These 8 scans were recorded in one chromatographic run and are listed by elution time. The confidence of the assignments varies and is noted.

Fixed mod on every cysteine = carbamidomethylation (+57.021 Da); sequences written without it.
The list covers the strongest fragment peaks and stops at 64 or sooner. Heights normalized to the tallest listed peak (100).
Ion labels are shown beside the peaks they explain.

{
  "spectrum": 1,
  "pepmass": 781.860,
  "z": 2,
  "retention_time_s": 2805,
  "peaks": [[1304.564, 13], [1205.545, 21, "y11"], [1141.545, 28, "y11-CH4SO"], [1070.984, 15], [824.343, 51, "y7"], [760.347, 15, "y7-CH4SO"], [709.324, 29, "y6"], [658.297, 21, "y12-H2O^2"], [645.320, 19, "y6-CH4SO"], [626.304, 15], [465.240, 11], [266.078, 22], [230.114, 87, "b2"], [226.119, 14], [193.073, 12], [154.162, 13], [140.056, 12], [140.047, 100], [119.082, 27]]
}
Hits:
1. TQQGPQVDGEQM(ox)TK | 0.90
Mods: oxidation on M12; Formula: C62H103N19O26S

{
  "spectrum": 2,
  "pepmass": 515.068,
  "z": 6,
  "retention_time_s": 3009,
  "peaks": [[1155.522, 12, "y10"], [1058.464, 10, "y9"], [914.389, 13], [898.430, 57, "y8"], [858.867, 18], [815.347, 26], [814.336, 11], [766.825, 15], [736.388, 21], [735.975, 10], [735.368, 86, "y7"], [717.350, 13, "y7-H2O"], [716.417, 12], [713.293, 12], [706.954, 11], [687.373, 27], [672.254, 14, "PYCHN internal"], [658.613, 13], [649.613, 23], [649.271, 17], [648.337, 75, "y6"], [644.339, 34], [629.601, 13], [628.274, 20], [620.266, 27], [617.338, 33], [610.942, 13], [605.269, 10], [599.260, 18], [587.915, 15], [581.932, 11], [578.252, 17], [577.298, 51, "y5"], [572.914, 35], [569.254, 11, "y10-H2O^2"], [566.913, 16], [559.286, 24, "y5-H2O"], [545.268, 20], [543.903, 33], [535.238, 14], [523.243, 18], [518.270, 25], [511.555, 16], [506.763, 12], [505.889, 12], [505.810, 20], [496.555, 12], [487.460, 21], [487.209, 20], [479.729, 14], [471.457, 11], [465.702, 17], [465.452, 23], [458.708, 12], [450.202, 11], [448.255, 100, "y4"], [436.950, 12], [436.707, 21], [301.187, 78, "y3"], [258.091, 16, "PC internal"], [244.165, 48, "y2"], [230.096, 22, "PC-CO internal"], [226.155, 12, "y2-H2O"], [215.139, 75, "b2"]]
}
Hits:
1. TLSPGSHAEHGGKPYCHNPCYSAEFGPK | 0.90
Mods: only the fixed ones; Formula: C134H193N39O42S2

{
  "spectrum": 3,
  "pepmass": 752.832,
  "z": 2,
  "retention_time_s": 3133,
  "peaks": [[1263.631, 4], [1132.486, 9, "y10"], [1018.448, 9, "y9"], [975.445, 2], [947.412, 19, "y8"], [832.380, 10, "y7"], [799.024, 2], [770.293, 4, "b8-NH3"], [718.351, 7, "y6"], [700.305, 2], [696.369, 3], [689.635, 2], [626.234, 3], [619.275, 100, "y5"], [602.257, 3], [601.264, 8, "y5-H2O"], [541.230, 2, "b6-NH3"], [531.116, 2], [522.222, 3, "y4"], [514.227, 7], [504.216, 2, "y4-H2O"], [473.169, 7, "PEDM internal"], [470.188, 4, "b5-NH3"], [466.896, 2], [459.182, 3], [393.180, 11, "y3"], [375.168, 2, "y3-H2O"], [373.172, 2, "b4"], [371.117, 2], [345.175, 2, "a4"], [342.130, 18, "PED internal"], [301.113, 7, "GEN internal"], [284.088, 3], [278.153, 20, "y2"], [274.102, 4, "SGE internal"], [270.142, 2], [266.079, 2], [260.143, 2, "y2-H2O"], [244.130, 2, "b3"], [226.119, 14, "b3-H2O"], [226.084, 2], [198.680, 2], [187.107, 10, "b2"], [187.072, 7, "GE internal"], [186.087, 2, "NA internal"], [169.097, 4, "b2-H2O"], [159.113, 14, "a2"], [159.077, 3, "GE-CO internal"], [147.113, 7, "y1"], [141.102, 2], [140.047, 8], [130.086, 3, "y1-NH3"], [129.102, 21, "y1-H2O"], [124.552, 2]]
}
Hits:
1. VSGENADNVPEDMK | 0.99
Mods: none; Formula: C60H97N17O26S

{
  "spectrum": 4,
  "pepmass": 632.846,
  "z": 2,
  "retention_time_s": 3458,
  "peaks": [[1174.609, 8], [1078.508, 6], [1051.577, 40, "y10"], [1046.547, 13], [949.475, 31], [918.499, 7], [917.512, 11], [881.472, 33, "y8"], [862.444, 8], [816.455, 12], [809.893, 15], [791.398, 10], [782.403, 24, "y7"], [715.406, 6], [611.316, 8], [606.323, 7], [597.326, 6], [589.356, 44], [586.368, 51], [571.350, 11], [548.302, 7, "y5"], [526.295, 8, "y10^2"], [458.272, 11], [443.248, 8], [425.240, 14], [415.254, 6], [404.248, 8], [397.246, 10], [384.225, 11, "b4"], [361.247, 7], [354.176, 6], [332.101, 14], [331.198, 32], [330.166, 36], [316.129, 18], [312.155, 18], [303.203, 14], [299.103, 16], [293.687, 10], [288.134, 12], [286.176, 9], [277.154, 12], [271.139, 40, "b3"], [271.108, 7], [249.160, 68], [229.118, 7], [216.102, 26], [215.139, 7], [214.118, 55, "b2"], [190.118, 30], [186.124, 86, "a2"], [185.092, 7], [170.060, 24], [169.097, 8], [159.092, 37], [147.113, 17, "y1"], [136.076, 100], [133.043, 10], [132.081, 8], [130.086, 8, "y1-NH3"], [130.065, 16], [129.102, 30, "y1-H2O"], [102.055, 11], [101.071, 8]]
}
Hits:
1. NVGIVSFGDKTK | 0.99
Mods: none; Formula: C56H93N15O18

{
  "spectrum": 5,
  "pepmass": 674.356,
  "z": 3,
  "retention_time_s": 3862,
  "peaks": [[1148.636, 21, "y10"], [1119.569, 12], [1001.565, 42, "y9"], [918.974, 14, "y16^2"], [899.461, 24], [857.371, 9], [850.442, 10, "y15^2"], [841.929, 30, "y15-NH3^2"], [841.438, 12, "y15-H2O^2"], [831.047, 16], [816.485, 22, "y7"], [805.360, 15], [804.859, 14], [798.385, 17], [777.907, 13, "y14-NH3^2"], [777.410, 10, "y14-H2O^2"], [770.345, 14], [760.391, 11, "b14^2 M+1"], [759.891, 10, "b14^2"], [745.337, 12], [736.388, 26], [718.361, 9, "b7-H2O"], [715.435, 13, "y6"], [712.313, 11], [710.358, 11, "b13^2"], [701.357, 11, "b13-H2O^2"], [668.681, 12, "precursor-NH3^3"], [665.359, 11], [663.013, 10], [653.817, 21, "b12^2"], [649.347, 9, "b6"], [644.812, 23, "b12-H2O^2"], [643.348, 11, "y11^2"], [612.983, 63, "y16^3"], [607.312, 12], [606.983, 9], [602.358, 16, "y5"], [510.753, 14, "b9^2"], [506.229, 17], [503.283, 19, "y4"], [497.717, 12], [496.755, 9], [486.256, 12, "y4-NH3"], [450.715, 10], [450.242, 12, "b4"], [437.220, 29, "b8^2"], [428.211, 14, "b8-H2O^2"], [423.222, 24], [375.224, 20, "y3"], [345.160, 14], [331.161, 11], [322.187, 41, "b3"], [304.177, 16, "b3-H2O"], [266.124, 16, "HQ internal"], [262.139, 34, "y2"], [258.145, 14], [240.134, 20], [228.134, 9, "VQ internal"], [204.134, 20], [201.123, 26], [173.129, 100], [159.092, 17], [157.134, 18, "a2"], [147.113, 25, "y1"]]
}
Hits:
1. ALHQQASHFGQTLVQLDK | 0.99
Mods: none; Formula: C89H141N27O27

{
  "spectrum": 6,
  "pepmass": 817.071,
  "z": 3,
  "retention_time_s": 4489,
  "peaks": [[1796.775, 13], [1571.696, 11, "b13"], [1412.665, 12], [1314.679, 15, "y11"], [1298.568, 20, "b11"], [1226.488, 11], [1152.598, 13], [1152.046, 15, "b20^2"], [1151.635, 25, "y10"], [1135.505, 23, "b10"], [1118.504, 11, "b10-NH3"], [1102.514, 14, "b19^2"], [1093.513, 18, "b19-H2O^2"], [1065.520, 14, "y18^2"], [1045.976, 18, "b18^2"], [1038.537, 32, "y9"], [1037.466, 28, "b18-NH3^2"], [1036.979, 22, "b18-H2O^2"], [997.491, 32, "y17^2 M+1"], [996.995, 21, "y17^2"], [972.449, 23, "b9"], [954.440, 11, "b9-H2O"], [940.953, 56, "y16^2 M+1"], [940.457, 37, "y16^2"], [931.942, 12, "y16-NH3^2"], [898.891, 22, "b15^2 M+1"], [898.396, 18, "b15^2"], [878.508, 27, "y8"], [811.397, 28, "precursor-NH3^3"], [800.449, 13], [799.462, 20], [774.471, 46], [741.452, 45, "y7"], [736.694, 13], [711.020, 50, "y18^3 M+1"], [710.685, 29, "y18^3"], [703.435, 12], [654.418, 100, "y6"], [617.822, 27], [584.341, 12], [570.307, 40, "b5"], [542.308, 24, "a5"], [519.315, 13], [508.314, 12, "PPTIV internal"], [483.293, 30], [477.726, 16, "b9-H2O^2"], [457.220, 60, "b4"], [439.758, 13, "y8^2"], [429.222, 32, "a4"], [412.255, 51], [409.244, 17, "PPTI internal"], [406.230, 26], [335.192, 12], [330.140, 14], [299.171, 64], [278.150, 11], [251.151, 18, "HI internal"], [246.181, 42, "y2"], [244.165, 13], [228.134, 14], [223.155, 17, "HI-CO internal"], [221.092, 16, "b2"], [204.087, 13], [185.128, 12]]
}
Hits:
1. YGVHISNNSYYLCHSPPTIVK | 0.99
Mods: only the fixed ones; Formula: C111H165N29O32S

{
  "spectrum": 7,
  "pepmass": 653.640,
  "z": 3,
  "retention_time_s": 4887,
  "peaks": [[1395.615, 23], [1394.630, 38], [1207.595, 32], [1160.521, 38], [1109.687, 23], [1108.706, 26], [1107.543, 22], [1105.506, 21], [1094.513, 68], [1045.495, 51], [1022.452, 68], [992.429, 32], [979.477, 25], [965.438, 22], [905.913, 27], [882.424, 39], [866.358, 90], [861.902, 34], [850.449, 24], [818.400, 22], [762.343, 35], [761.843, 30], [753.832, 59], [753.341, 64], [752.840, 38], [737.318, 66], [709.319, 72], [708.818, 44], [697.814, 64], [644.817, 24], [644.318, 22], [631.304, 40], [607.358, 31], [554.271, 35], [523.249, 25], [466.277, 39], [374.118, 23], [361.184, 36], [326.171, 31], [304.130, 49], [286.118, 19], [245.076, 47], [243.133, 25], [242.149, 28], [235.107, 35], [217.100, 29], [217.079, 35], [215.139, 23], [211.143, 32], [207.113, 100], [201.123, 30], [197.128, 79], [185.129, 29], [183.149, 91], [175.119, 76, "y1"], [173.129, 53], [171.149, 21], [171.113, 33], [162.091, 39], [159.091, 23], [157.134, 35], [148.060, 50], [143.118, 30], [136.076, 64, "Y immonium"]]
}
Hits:
1. AQASSYLQENGVQNYMR | 0.60
2. none of these | 0.40

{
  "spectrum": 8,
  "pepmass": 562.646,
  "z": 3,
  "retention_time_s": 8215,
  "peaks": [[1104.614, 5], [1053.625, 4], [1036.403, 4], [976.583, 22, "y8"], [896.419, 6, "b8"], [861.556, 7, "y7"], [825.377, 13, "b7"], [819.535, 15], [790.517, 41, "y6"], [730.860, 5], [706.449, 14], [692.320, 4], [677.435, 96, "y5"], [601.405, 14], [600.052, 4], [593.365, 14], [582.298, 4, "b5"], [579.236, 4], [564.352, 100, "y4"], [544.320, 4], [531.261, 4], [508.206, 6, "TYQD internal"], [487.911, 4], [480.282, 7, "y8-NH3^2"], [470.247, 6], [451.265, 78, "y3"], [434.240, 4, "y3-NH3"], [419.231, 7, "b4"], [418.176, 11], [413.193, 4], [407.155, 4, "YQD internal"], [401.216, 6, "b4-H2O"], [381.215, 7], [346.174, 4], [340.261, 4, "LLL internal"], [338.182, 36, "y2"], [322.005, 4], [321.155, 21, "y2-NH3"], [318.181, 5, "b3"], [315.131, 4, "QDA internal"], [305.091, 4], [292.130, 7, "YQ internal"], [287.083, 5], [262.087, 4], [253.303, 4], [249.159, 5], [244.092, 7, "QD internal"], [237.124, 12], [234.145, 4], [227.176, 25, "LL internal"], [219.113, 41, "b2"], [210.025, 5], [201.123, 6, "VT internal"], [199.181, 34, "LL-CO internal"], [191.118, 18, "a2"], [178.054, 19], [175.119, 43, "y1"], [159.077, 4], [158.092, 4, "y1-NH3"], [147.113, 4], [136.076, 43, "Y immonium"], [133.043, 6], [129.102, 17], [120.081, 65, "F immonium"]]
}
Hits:
1. FAVTYQDALLLLYR | 0.99
Mods: none; Formula: C81H124N18O21

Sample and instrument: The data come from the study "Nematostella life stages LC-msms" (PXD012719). Derived from Nematostella vectensis. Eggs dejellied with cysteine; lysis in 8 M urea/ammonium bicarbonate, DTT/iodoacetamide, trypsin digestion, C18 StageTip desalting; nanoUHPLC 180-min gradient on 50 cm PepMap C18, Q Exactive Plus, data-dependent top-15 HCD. Proteolysis was carried out with trypsin. Spectra were acquired by HCD fragmentation.